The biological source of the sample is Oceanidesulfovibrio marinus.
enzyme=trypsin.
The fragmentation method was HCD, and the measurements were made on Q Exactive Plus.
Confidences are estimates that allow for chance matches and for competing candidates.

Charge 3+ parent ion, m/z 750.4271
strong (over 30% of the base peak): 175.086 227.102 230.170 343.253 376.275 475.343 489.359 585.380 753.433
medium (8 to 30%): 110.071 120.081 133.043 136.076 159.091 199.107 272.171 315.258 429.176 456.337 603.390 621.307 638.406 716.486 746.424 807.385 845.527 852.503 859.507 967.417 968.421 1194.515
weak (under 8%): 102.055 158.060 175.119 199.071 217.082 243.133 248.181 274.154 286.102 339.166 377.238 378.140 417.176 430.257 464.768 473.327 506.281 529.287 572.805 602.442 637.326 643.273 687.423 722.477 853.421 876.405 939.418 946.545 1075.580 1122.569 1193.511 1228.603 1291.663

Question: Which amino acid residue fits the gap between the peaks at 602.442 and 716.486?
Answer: A residue mass of 114.043, that of asparagine (N), matches the observed gap of 114.044.

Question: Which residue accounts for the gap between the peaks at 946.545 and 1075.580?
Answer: Subtraction gives 129.035, which matches the residue mass of glutamate (E) (129.043).

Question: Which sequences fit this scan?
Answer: [TMT6plex]-ITASSGLSESEIENLIK[TMT6plex]
Probability: 99%

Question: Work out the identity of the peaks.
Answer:
* 376.275 = y1 +K[TMT6plex]
* 489.359 = y2 +I
* 602.442 = y3 +L
* 716.486 = y4 +N
* 845.527 = y5 +E
* 343.253 = b1 +[TMT6plex]-I
* 746.424 = b6
* 859.507 = b7 +L
* 946.545 = b8 +S
* 1075.580 = b9 +E
* 1291.663 = b11 +SE
* 315.258 = a1
* 102.055 = imm(E)
* 230.170 = cleaved tag

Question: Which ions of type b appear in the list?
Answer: b1, b6, b7, b8, b9 and b11.

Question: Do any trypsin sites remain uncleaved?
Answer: Zero.

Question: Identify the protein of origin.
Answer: Chaperone protein DnaK (dnaK, A0A6P1ZEN0), residues 495 to 511.